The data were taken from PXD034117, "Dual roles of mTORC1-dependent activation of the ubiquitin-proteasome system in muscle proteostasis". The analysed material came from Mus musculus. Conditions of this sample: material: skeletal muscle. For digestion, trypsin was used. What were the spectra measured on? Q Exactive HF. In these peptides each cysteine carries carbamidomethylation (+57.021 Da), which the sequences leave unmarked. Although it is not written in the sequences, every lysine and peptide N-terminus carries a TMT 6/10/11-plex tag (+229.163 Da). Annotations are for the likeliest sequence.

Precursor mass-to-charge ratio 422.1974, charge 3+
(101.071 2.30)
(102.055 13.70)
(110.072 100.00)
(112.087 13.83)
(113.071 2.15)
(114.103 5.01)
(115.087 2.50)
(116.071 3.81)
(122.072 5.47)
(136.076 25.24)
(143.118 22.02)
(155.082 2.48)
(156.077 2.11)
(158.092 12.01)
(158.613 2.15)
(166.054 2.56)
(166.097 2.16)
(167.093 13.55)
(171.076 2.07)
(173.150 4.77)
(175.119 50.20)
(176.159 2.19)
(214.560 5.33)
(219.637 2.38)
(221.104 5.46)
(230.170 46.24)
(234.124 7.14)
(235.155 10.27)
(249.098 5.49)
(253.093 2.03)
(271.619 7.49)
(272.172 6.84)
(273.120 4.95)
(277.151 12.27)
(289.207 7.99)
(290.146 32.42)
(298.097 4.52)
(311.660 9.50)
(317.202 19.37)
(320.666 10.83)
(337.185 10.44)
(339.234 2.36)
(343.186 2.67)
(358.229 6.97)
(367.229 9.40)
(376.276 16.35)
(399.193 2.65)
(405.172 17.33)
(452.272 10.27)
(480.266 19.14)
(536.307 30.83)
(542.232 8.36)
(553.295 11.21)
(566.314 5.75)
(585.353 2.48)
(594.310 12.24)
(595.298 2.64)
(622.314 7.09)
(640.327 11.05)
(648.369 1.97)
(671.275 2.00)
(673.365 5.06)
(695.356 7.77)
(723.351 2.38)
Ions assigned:
  175.119 y1
  290.146 y2
  405.172 y3
  542.232 y4
  271.619 y4++
  671.275 y5
  317.202 b1
  480.266 b2
  594.310 b3
  723.351 b4
  158.092 y1-NH3
  273.120 y2-NH3
  289.207 a1
  452.272 a2
  566.314 a3
  695.356 a4
  253.093 internal HD
  102.055 imm. E
  110.072 imm. H
  112.087 imm. R-NH3
  136.076 imm. Y
  230.170 tag ion
Best match: SYNEHDDR
Certainty: very high, 99%
Share of listed intensity explained: 60%; Cleavages seen: 7 of 7; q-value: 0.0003; Source protein: Nuclear RNA export factor 1 (Nxf1, Q99JX7); Location: 7-14; Neutral mass: 1263.570 Da